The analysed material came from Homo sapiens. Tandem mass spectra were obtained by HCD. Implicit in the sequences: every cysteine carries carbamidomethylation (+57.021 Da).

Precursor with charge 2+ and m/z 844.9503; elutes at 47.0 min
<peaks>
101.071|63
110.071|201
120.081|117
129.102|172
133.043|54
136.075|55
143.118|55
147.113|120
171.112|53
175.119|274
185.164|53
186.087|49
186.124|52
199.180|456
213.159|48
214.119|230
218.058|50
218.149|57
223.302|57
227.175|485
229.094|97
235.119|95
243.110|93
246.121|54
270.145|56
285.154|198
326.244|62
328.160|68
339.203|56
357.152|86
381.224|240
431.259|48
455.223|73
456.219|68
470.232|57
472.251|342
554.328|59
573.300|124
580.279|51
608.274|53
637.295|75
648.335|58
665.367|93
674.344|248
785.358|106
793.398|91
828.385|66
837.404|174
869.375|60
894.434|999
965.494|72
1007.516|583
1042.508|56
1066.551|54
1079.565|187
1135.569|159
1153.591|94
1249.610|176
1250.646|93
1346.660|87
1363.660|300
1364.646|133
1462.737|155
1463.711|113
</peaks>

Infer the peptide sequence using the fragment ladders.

Since the precursor at m/z 844.9503 has charge 2+, its neutral mass is 1687.886 Da.

The y-ion series, read from the C-terminus, with a start of 19.018 (water plus a proton):
y1 175.119: +156.101 = R
y(n) 472.251: +297.132 = a gap, left open
y(n) 573.300: +101.049 = T
y(n) 674.344: +101.044 = T
y(n) 837.404: +163.060 = Y
y(n) 894.434: +57.030 = G
y(n) 1007.516: +113.082 = L/I
y(n) 1135.569: +128.053 = Q
y(n) 1249.610: +114.041 = N
y(n) 1363.660: +114.050 = N
y(n) 1462.737: +99.077 = V
Difference between MH+ and the last y ion: 226.16 = a mass that would fit L/I + L/I

b-ion series, N-terminus onward, starting at 1.007 (a proton):
b2 227.175: +226.168 = a mass that would fit L/I + L/I
b3 326.244: +99.069 = V
b5 554.328: +228.084 = tentatively M + P, or N + N, order unknown

Combined: <gap 226.168>VNNQLGYTT<gap 297.132>R. These steps give only the mass of each gap. Read L as L or I.

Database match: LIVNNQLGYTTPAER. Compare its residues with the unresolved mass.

226.168: LI, 226.168 by calculation
297.132: PAE, 297.132 by calculation
Calculated mass 1687.889 Da; observed 1687.886 Da.

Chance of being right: 0.99
Identified fragments:
imm Q 101.071
imm Y 136.075
int. LG-CO 143.118
int. LG 171.112
y1 175.119
int. IV-CO 185.164
int. VN-CO 186.124
a2 199.180
int. IV 213.159
int. VN 214.119
b2 227.175
int. NN 229.094
int. NQ 243.110
int. TPA 270.145
b3 326.244
int. VNN 328.160
int. NNQ 357.152
y4-NH3 455.223
int. VNNQ 456.219
int. NNQL 470.232
y4 472.251
b5 554.328
y5 573.300
b6-NH3 665.367
y6 674.344
y7 837.404
y8 894.434
y9 1007.516
y10 1135.569
y11 1249.610
y12 1363.660
y13 1462.737